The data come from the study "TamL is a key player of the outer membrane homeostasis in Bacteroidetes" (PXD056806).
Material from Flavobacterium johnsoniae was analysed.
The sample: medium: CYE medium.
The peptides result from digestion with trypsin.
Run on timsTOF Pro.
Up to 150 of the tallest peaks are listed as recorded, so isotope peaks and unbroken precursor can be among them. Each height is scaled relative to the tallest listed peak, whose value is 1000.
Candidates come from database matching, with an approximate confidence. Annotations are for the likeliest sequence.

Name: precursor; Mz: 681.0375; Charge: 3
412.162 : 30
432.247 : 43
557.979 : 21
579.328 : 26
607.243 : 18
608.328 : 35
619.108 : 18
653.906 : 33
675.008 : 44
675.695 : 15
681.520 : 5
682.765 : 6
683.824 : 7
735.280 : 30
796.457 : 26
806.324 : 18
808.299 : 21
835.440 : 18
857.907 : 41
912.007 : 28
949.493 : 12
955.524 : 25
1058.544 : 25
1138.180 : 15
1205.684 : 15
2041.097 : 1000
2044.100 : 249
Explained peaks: 432.247 (y4), 653.906 (y12^2), 735.280 (b6), 806.324 (b7), 912.007 (y16^2), 955.524 (y17^2), 2041.097 (prec)
Sequences that fit:
  MSSHYEAPIRKPLVIGDK [0.90]
Mass error: +3.9 ppm; Share of listed intensity explained: 64%; Bond coverage: 5 of 17; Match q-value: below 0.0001; Observed mass: 2040.091 Da; Stretches of unproven order: S3-E6, P8-V14, I15-K18